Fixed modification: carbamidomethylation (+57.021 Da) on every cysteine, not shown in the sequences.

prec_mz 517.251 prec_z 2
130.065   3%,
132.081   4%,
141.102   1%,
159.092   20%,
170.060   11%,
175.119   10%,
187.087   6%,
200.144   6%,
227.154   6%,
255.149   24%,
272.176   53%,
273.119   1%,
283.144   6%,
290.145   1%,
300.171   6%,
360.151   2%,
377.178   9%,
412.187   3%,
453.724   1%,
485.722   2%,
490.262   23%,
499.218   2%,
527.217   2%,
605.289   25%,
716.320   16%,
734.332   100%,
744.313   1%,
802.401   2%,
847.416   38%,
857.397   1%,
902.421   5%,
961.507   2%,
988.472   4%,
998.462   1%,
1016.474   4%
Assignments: 175.119 = y1; 290.145 = y2; 377.178 = y3; 490.262 = y4; 605.289 = y5; 734.332 = y6; 847.416 = y7; 300.171 = b2; 273.119 = y2-NH3; 360.151 = y3-NH3; 716.320 = y6-H2O; 272.176 = a2; 159.092 = W immonium
ID: WIEDLSDR
Confidence: secure
Theoretical neutral mass: 1032.4876 Da; Bonds covered: 7 of 7; Observed mass: 1032.487 Da

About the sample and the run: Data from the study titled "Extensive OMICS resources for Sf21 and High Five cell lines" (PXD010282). The study's record names Spodoptera frugiperda and Trichoplusia ni. Conditions of this sample: strain: High Five; material: cells; extract: tryptic peptides, high pH reversed-phase prefractionated; method: MaxQuant Andromeda peak list, HCD FTMS. Digestion protease: trypsin. These are deconvoluted peaks, so an ion of higher charge, the precursor included, can appear at its 1+ m/z.